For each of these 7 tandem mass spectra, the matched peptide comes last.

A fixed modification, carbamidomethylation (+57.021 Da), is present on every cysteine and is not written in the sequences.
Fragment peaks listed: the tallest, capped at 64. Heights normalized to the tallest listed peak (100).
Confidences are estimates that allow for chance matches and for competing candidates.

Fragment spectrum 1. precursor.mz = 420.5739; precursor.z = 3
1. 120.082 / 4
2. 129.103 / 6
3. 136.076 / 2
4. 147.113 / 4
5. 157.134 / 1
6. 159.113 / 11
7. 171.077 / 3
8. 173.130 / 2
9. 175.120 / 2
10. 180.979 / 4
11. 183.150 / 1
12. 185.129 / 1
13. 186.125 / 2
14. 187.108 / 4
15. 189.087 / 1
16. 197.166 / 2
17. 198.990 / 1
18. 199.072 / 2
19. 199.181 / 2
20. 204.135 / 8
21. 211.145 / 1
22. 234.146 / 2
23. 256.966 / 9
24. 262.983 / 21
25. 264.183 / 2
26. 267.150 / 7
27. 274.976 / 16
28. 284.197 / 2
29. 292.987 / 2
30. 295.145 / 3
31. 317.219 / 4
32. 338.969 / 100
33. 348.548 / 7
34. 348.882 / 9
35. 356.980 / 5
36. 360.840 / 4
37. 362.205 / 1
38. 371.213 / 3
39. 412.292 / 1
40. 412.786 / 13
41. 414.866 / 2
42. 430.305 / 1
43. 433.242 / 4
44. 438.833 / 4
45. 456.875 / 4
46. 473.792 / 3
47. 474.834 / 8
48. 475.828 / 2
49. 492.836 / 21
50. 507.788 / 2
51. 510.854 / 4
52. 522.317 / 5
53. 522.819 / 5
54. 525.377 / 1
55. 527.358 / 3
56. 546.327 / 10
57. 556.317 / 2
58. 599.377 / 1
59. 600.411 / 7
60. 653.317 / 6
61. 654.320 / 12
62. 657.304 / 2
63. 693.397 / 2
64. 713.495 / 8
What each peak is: 120.082 is imm F, 129.103 is y1-H2O, 147.113 is y1, 159.113 is y3²⁺, 186.125 is y2-H2O, 187.108 is y2-NH3, 189.087 is a2, 199.072 is b2-H2O, 204.135 is y2, 264.183 is y5²⁺, 317.219 is y3, 348.548 is y10³⁺, 348.882 is y10³⁺+i, 412.292 is y4-H2O, 430.305 is y4, 473.792 is y9²⁺, 522.317 is y10²⁺, 522.819 is y10²⁺+i, 527.358 is y5
Top hit: ESPGSFKPLIGK (0.90)
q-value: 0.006
Organism: Mytilus galloprovincialis

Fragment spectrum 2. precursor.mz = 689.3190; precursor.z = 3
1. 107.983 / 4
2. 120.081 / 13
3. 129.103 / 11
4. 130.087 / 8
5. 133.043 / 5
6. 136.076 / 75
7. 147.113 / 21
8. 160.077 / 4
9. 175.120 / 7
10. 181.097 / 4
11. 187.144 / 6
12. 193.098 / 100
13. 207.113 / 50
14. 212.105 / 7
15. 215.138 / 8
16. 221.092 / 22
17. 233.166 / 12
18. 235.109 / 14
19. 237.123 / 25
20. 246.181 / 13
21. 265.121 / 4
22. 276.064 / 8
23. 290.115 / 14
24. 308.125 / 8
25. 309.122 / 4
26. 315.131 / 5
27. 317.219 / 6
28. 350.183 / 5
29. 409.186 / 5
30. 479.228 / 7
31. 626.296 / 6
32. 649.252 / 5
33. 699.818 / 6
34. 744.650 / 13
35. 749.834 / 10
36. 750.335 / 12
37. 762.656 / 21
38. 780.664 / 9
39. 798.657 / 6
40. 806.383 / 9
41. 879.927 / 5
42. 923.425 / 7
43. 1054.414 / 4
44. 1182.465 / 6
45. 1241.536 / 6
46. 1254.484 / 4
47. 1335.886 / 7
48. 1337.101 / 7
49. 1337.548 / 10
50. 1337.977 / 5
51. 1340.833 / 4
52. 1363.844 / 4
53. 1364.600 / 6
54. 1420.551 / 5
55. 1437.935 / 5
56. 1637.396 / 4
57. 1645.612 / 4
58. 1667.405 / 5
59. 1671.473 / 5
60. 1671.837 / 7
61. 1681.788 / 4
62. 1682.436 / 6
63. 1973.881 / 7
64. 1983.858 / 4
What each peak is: 120.081 is imm F, 129.103 is y1-H2O, 130.087 is y1-NH3, 133.043 is imm C(cam), 136.076 is imm Y, 147.113 is y1, 187.144 is internal IT-CO, 193.098 is a2, 207.113 is internal SF-CO, 215.138 is internal IT, 221.092 is b2, 235.109 is internal SF, 237.123 is internal TY-CO, 246.181 is y2, 265.121 is internal TY, 276.064 is internal CD, 290.115 is b3-H2O, 308.125 is b3, 315.131 is internal ANE, 317.219 is y3, 749.834 is y13²⁺, 750.335 is y13²⁺+i, 806.383 is y14²⁺, 923.425 is y16²⁺
Top hit: GYSFITYCDRDGANEAVK (0.90)
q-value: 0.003
Organism: Mytilus galloprovincialis

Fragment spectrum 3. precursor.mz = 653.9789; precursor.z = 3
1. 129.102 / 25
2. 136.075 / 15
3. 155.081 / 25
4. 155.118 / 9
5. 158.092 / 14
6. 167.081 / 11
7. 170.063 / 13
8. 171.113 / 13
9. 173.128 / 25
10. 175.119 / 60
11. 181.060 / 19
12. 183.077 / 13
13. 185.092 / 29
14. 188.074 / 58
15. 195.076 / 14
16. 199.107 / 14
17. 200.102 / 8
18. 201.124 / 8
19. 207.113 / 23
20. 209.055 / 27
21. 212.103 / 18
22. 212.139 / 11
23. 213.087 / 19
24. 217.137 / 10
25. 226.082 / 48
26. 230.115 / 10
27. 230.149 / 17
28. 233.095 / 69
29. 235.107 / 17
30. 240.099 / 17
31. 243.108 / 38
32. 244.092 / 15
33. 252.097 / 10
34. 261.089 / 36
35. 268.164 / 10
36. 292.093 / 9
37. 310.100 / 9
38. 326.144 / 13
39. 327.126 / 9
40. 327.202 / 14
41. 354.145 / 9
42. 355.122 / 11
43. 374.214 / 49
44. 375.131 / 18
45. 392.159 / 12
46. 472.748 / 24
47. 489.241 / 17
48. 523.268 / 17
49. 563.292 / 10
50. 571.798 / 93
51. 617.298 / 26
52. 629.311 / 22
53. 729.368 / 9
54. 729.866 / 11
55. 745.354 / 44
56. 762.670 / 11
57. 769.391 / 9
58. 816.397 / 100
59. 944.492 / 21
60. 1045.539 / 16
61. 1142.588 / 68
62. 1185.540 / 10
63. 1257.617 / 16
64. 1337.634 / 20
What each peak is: 158.092 is y1-NH3, 171.113 is internal PT-CO, 173.128 is internal TV-CO, 175.119 is y1, 185.092 is internal DP-CO, 199.107 is internal PT, 200.102 is internal AQ, 201.124 is internal TV, 212.103 is internal QT-H2O, 212.139 is internal TK-H2O, 213.087 is internal DP, 226.082 is internal EN-H2O, 230.115 is internal QT, 230.149 is internal TK, 233.095 is a2, 243.108 is internal NQ, 244.092 is internal EN, 261.089 is b2, 327.202 is internal PTK, 374.214 is y3, 375.131 is b3, 472.748 is y8²⁺, 489.241 is y4, 523.268 is y9²⁺, 571.798 is y10²⁺, 617.298 is y5, 629.311 is y11²⁺, 729.368 is y13²⁺, 729.866 is y13²⁺+i, 745.354 is y6, 816.397 is y7, 944.492 is y8, 1045.539 is y9, 1142.588 is y10, 1257.617 is y11
Top hit: MENQTVDPTKAQQDAQR (0.99)
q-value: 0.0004
Organism: Mytilus galloprovincialis

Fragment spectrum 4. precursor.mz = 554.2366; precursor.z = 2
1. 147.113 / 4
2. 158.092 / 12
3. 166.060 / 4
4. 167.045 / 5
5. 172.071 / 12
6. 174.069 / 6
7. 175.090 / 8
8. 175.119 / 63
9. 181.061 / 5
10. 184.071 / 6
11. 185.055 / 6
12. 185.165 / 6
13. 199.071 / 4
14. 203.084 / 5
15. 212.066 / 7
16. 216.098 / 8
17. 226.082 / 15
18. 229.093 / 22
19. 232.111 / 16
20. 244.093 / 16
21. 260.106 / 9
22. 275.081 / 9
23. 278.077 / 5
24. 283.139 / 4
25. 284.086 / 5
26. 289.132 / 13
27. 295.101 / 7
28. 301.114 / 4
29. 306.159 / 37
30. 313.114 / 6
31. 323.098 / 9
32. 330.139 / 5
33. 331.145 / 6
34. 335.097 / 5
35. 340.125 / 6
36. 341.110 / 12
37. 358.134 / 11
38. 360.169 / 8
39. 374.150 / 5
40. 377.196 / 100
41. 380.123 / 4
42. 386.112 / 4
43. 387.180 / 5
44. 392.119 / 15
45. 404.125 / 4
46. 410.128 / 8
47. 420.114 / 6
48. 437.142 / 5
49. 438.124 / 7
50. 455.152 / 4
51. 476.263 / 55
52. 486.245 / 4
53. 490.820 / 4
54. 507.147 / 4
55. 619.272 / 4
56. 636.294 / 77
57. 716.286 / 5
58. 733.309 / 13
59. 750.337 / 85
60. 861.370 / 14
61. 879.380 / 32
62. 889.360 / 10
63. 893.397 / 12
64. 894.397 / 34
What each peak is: 158.092 is y1-NH3, 172.071 is internal GN, 175.090 is internal AM-CO, 175.119 is y1, 203.084 is internal AM, 212.066 is b3-NH3, 216.098 is internal NE-CO, 226.082 is internal NE-H2O, 229.093 is b3, 232.111 is internal CV-CO, 244.093 is internal NE, 260.106 is internal CV, 275.081 is internal NC, 289.132 is y2-NH3, 301.114 is internal GNE, 306.159 is y2, 330.139 is a4, 331.145 is internal CVA, 340.125 is b4-H2O, 341.110 is b4-NH3, 358.134 is b4, 360.169 is y3-NH3, 374.150 is internal NCV, 377.196 is y3, 386.112 is internal ENC-H2O, 404.125 is internal ENC, 455.152 is b5-NH3, 476.263 is y4, 619.272 is y5-NH3, 636.294 is y5, 733.309 is y6-NH3, 750.337 is y6, 861.370 is y7-H2O, 879.380 is y7
Top hit: GGNENCVAMR (0.99)
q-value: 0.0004

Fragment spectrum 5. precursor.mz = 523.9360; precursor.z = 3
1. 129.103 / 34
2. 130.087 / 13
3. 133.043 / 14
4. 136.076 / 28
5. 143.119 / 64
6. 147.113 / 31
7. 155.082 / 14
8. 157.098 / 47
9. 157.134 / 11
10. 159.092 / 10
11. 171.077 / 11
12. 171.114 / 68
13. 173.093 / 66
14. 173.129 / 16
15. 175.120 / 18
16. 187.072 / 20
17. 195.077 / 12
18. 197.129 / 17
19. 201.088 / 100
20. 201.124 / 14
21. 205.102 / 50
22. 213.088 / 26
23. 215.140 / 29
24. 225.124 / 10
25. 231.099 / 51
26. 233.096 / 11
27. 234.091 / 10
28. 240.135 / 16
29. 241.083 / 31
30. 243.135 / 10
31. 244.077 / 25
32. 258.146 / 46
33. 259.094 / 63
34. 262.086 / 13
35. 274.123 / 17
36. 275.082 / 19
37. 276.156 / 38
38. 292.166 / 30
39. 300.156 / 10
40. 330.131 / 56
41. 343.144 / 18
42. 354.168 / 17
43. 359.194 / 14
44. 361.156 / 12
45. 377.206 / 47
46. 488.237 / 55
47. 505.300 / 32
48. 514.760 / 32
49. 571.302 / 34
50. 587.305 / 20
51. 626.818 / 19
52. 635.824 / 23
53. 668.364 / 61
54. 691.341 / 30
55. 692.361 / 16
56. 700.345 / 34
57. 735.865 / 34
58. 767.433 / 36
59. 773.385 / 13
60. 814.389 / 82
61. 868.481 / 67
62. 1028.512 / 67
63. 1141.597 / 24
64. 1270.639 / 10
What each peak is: 129.103 is y1-H2O, 130.087 is y1-NH3, 133.043 is imm C(cam), 136.076 is imm Y, 143.119 is a2, 147.113 is y1, 171.114 is b2, 173.093 is internal AE-CO, 173.129 is internal TV-CO, 201.088 is internal AE, 201.124 is internal TV, 213.088 is internal TE-H2O, 215.140 is internal EL-CO, 225.124 is internal EL-H2O, 231.099 is internal TE, 234.091 is internal CT-CO, 241.083 is internal EE-H2O, 243.135 is internal EL, 244.077 is internal CT-H2O, 258.146 is y2-H2O, 259.094 is internal EE, 262.086 is internal CT, 274.123 is internal LC, 276.156 is y2, 292.166 is internal YK, 300.156 is b3, 330.131 is internal AEE, 343.144 is internal CTV-H2O, 359.194 is y3-H2O, 361.156 is internal CTV, 377.206 is y3, 505.300 is y4, 514.760 is y8²⁺, 571.302 is y9²⁺, 626.818 is y10-H2O²⁺, 635.824 is y10²⁺, 668.364 is y5, 691.341 is y11-H2O²⁺, 700.345 is y11²⁺, 735.865 is y12²⁺, 767.433 is y6, 868.481 is y7, 1028.512 is y8, 1141.597 is y9, 1270.639 is y10
Top hit: VAEELCTVYKTEK (0.99)
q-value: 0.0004
Organism: Mytilus galloprovincialis

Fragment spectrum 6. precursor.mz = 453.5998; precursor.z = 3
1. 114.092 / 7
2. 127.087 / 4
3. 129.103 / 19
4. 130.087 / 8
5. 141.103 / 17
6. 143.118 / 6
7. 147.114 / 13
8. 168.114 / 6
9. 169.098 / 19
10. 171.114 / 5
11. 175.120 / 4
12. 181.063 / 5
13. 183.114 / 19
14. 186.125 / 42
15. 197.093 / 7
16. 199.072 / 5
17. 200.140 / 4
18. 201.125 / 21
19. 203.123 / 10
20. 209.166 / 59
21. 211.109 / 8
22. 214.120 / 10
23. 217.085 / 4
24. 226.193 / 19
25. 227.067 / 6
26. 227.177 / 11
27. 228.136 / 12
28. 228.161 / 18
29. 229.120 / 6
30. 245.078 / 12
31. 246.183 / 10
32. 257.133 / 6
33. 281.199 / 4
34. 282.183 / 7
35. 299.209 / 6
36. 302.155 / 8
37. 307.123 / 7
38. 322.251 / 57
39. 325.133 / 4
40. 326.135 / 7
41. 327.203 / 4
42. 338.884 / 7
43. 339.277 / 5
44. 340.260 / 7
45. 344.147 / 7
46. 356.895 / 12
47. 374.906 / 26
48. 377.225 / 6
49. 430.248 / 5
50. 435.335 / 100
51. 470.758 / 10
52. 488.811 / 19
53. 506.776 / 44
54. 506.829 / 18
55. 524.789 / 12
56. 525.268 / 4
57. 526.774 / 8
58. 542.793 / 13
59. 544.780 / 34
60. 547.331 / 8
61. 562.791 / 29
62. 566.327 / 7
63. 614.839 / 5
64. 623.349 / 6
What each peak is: 129.103 is y1-H2O, 130.087 is y1-NH3, 147.114 is y1, 200.140 is a2, 211.109 is b2-NH3, 228.136 is b2, 246.183 is y2, 299.209 is a3, 327.203 is b3, 377.225 is y3, 547.331 is y5, 566.327 is y10²⁺, 614.839 is y11-NH3²⁺, 623.349 is y11²⁺
Top hit: LNVEDIKGIMVK (0.90)
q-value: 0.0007

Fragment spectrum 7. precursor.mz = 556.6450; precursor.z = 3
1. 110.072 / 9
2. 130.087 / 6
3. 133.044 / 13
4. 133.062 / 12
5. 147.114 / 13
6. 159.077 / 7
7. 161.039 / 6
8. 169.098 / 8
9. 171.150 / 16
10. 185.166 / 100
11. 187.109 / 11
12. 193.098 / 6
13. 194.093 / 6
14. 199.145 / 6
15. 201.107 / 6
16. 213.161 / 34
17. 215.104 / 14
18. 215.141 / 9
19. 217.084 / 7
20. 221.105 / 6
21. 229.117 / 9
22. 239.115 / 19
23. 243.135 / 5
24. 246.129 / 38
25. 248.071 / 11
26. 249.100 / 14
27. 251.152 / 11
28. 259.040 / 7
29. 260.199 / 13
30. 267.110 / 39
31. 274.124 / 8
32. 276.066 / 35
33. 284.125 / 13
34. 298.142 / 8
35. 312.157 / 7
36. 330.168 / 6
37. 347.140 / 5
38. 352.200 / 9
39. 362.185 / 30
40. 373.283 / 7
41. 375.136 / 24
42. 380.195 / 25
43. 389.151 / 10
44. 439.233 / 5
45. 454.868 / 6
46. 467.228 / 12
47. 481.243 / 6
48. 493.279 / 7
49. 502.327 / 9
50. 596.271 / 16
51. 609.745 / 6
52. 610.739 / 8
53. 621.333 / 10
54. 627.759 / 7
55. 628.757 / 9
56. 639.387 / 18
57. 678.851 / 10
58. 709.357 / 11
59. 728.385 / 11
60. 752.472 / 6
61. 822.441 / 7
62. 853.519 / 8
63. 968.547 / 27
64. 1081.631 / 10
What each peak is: 110.072 is imm H, 130.087 is y1-NH3, 133.044 is imm C(cam), 147.114 is y1, 185.166 is a2, 213.161 is b2, 260.199 is y2, 312.157 is internal IDT-H2O, 330.168 is internal IDT, 352.200 is internal TIH, 362.185 is internal IHE-H2O, 373.283 is y3, 375.136 is internal VDC, 380.195 is internal IHE, 389.151 is internal DCI, 467.228 is internal DTIH, 481.243 is internal TIHE, 493.279 is internal IHEL, 502.327 is y4, 621.333 is y10²⁺, 639.387 is y5, 678.851 is y11²⁺, 728.385 is y12²⁺, 752.472 is y6, 853.519 is y7, 968.547 is y8, 1081.631 is y9
Top hit: IVVDCIDTIHELLK (0.99)
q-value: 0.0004
Organism: Mytilus galloprovincialis

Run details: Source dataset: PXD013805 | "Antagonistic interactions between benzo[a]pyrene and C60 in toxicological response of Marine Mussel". The origin of the sample is Mytilus galloprovincialis. Sample details: material: digestive gland. Protein cleavage by trypsin. Instrument of acquisition: LTQ Orbitrap Velos.